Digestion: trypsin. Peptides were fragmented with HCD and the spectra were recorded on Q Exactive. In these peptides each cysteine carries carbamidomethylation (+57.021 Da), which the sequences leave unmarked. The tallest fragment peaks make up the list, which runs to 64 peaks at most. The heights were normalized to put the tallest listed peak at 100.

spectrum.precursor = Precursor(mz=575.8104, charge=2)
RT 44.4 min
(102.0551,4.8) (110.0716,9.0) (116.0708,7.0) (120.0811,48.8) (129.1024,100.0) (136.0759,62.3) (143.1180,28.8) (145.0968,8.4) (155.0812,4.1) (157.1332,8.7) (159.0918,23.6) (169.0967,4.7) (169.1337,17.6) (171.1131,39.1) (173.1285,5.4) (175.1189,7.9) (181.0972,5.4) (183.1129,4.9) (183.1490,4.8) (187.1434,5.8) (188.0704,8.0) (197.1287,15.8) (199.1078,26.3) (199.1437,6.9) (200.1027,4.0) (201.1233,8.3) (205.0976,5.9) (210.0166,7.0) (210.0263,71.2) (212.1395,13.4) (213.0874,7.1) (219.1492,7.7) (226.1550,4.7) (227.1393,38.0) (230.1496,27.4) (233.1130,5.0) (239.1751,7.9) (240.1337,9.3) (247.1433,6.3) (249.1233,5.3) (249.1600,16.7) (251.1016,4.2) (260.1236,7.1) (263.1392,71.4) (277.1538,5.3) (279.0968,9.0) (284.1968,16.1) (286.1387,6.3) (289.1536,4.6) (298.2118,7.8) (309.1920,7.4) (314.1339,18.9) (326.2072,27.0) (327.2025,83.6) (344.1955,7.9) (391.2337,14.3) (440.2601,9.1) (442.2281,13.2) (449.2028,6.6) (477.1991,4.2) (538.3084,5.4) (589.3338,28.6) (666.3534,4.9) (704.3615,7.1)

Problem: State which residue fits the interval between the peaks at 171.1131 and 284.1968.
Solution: A residue mass of 113.0841, that of leucine or isoleucine (L/I), matches the observed gap of 113.0837.

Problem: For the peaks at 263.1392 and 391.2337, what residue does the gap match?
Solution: The gap is 128.0945, which matches lysine (K), residue mass 128.0950.

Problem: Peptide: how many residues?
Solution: Its length is 10 residues.

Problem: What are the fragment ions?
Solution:
263.1392 y2 +PF
391.2337 y3 +K
589.3338 y5 +PT
704.3615 y6 +D
171.1131 b2 +LG
284.1968 b3 +L
143.1180 a2
309.1920 int(PTK-H2O)
314.1339 int(DPT)
327.2025 int(PTK)
442.2281 int(DPTK)
449.2028 int(GLYD)
477.1991 int(YDPT)
120.0811 imm. F
136.0759 imm. Y

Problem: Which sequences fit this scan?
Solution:
- LGLYDPTKPF [0.99]

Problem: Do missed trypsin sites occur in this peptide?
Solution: None present.